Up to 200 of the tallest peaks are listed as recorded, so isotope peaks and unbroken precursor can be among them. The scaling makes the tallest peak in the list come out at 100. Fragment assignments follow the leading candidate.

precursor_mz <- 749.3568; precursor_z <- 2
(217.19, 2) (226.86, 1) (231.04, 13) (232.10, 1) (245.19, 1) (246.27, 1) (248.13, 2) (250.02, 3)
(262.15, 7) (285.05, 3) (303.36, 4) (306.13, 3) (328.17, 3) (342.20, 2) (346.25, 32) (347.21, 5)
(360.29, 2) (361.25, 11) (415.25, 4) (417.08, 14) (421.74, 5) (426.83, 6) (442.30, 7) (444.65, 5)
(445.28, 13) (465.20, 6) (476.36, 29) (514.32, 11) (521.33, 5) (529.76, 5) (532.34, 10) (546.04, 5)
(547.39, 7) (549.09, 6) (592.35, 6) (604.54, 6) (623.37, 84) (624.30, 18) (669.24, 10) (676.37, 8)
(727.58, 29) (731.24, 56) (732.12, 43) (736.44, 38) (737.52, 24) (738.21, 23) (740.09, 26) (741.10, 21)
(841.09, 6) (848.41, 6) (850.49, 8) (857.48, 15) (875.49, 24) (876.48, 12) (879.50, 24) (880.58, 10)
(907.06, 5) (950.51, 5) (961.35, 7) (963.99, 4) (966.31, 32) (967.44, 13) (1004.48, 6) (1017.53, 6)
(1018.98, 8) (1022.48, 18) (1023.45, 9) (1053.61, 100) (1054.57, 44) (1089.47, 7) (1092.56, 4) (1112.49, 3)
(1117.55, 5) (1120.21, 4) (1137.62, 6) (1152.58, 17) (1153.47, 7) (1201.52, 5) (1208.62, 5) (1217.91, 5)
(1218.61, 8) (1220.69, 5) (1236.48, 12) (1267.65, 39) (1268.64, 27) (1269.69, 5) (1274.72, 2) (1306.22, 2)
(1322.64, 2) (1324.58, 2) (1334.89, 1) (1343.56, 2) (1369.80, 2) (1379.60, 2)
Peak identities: 231.04 b2+; 245.19 y2-NH3+; 262.15 y2+; 328.17 b3-H2O+; 346.25 b3+; 361.25 y3+; 445.28 b4+; 476.36 y4+; 514.32 b5-H2O+; 532.34 b5+; 623.37 y5+; 624.30 y5+ isotope; 736.44 y6+; 857.48 b8-H2O+; 875.49 b8+; 876.48 b8+ isotope; 879.50 y7+; 880.58 y7+ isotope; 1004.48 b9-H2O+; 1022.48 b9+; 1023.45 b9+ isotope; 1053.61 y9+; 1054.57 y9+ isotope; 1137.62 b10+; 1152.58 y10+; 1153.47 y10+ isotope; 1208.62 a11+; 1218.61 b11-H2O+; 1236.48 b11+; 1267.65 y11+; 1268.64 y11+ isotope; 1379.60 y12-NH3+
Possible identities:
1. TEDVSSE[+14.0157]IFDVSR: very likely
Formula: C63H100N16O26
Calculated mass: 1496.6995 Da
Explained intensity: 56%
Bond coverage: 10 of 12
From protein: TSC22 domain family protein 2 (TSC22D2, O75157)
Protein's organism: Homo sapiens
Order not fixed by the main ion series: T1-E2, S12-R13

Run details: Origin (species): Homo sapiens. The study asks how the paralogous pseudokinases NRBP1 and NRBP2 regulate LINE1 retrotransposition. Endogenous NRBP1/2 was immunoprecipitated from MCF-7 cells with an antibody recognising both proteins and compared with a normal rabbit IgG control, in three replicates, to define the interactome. Sample conditions: strain: MCF-7; material: cells; extract: immunoprecipitate, in-gel trypsin digest. Proteins were digested with trypsin. Fragments were measured at unit resolution, so match them within 0.5 m/z.